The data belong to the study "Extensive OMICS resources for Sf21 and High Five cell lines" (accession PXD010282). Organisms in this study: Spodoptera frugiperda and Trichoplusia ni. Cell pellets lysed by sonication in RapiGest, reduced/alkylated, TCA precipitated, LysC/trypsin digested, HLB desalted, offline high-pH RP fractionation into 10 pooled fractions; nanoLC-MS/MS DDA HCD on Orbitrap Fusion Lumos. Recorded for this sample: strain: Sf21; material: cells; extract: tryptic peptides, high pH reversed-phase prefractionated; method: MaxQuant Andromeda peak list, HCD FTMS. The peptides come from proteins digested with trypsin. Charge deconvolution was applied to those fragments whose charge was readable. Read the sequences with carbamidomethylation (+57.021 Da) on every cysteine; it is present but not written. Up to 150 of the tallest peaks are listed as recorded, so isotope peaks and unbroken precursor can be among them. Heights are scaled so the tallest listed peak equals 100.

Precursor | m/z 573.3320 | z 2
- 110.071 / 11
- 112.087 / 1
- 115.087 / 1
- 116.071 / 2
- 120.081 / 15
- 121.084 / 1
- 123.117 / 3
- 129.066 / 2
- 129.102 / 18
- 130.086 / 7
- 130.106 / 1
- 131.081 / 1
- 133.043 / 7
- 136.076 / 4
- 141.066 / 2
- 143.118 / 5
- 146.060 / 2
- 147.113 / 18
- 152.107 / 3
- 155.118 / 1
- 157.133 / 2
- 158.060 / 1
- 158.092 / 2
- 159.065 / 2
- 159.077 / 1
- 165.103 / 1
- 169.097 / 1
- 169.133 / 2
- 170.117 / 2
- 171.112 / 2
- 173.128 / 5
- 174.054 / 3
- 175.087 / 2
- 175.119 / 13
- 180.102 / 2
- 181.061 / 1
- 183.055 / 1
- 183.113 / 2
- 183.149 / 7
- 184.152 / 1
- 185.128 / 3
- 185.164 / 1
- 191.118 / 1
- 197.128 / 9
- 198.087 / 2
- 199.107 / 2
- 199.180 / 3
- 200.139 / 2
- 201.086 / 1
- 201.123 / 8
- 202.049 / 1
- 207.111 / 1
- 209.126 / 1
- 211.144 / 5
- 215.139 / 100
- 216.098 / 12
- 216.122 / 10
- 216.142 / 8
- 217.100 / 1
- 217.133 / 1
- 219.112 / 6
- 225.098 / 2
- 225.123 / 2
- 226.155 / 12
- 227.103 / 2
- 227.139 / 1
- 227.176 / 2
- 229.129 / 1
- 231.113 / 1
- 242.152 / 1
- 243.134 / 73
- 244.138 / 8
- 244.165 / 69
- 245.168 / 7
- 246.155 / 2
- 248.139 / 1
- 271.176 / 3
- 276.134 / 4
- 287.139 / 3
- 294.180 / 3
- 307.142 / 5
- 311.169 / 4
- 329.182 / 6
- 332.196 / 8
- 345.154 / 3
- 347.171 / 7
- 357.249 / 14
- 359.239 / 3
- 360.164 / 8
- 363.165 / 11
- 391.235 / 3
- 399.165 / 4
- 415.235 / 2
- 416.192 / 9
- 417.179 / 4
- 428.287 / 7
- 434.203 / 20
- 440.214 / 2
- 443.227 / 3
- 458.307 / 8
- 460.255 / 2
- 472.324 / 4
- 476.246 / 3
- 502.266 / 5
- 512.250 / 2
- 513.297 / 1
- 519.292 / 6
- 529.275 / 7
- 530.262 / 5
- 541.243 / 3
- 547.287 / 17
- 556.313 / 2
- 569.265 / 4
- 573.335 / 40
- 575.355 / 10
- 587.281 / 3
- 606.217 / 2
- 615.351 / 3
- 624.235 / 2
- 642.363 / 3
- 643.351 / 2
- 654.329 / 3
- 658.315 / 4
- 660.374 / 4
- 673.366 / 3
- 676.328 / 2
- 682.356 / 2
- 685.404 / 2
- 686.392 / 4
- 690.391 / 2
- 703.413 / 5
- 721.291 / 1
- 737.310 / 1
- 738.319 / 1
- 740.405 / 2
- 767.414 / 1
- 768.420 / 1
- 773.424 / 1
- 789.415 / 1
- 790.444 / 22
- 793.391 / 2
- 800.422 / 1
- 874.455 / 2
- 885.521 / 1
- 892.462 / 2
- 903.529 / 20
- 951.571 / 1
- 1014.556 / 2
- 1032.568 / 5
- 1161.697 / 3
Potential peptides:
#1 LELSQFALPK, 99%
Modified residues: none; Error: +0.2 ppm; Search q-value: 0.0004; Residues whose order the peaks leave open: none
Matched peaks: 120.08 imm(F); 121.08 imm(F)+i; 129.10 y1-H2O; 130.09 y1-NH3; 130.11 y1-H2O+i; 147.11 y1; 157.13 int(AL-CO); 173.13 int(LS-CO); 183.11 int(LS-H2O); 183.15 int(LP-CO); 184.15 int(LP-CO)+i; 185.13 int(AL); 191.12 int(FA-CO); 198.09 int(SQ-H2O); 201.12 int(LS); 211.14 int(LP); 215.14 a2; 216.10 int(SQ); 216.14 a2+i; 217.10 int(SQ)+i; 219.11 int(FA); 225.12 b2-H2O; 226.16 y2-H2O; 227.14 y2-NH3; 243.13 b2; 244.14 b2+i; 244.17 y2; 245.17 y2+i; 248.14 int(QF-CO); 276.13 int(QF); 311.17 int(LSQ-H2O); 329.18 int(LSQ); 332.20 int(FAL); 345.15 int(SQF-H2O); 347.17 int(QFA); 357.25 y3; 363.17 int(SQF); 428.29 y4; 434.20 int(SQFA); 460.26 int(QFAL); 476.25 int(LSQF); 573.34 p^2; 575.36 y5; 686.39 y6-NH3; 703.41 y6; 773.42 y7-NH3; 789.42 b7; 790.44 y7; 885.52 y8-H2O; 903.53 y8; 1014.56 y9-H2O; 1032.57 y9